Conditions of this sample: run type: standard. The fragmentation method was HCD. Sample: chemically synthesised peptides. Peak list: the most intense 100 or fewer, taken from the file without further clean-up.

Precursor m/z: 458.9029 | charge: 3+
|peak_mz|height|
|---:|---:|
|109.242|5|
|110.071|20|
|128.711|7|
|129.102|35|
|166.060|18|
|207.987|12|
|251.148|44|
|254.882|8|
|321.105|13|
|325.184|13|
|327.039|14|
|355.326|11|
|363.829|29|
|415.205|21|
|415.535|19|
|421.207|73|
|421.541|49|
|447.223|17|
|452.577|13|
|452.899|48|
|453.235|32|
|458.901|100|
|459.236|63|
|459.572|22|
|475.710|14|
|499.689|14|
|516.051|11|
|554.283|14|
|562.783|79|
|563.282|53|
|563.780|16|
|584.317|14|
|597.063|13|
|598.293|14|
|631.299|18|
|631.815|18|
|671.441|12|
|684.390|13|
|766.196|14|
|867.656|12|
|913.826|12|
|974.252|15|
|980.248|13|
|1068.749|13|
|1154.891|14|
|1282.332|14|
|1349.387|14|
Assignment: IHSGERPYKC[+57.0215]K (90%)
Mods: carbamidomethylation on C10 | Share of listed intensity explained: 60% | Bonds covered: 3 of 10 | Observed mass: 1373.687 Da | Order not shown by the fragments: S3-P7, Y8-K11
Ion assignments:
m/z 110.071: imm. H
m/z 129.102: y1-H2O
m/z 251.148: b2
m/z 421.207: y10+++
m/z 421.541: y10+++ isotope
m/z 452.899: precursor-H2O+++
m/z 453.235: precursor-H2O+++ isotope
m/z 458.901: precursor+++
m/z 459.236: precursor+++ isotope
m/z 459.572: precursor+++ 2nd isotope
m/z 562.783: y9++
m/z 563.282: y9++ isotope
m/z 563.780: y9++ 2nd isotope
m/z 598.293: y4
m/z 631.299: y10++